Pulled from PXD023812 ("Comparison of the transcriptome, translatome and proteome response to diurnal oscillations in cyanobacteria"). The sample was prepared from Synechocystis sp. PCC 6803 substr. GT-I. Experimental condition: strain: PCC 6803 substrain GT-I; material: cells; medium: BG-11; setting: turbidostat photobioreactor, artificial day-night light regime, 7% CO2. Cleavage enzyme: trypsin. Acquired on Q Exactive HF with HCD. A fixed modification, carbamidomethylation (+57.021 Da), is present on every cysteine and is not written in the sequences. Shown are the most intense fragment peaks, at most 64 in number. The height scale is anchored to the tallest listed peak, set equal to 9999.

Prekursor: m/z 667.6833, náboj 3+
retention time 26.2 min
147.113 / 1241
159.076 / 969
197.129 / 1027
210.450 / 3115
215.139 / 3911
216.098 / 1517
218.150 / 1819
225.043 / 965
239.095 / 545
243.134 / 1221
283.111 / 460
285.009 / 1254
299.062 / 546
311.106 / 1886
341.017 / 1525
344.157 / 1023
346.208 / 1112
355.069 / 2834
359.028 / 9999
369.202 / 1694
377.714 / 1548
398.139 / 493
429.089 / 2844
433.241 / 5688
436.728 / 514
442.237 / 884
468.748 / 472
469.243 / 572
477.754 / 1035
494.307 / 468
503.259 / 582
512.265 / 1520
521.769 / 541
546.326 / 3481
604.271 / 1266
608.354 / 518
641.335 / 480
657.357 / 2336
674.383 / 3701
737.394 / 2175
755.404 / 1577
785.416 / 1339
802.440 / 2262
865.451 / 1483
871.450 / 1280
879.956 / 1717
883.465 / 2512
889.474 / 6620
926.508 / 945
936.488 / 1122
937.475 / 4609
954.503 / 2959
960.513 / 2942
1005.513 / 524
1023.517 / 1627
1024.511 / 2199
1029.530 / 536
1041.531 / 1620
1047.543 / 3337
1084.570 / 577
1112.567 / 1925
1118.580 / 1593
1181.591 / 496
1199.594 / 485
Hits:
1. EILRNEQASASQQLSQAK - firm, 99%
Mods: none
Formula: C82H141N27O31
Mass error: -0.3 ppm
Protein match: Sll0141 protein (sll0141, P74462)
Measured neutral mass: 2000.028 Da
Order taken from the database: E1-I2, L3-E6
Peak annotations:
147.11: y1+
159.08: internal AS
215.14: a2+
216.10: internal SQ
218.15: y2+
243.13: b2+
344.16: internal SQQ
346.21: y3+
369.20: b6-H2O++
433.24: y4+
436.73: y8-NH3++
442.24: b7++
468.75: b8-H2O++
469.24: b8-NH3++
477.75: b8++
494.31: b4-H2O+
512.27: b9-H2O++
546.33: y5+
608.35: b5-H2O+
657.36: y6-NH3+
674.38: y6+
737.39: b6-H2O+
755.40: b6+
785.42: y7-NH3+
802.44: y7+
865.45: b7-H2O+
879.96: y16++
883.47: b7+
889.47: y8+
926.51: a8+
937.48: b8-NH3+
954.50: b8+
960.51: y9+
1023.52: b9-H2O+
1024.51: b9-NH3+
1029.53: y10-H2O+
1041.53: b9+
1047.54: y10+
1084.57: a10+
1112.57: b10+
1118.58: y11+
1181.59: b11-H2O+
1199.59: b11+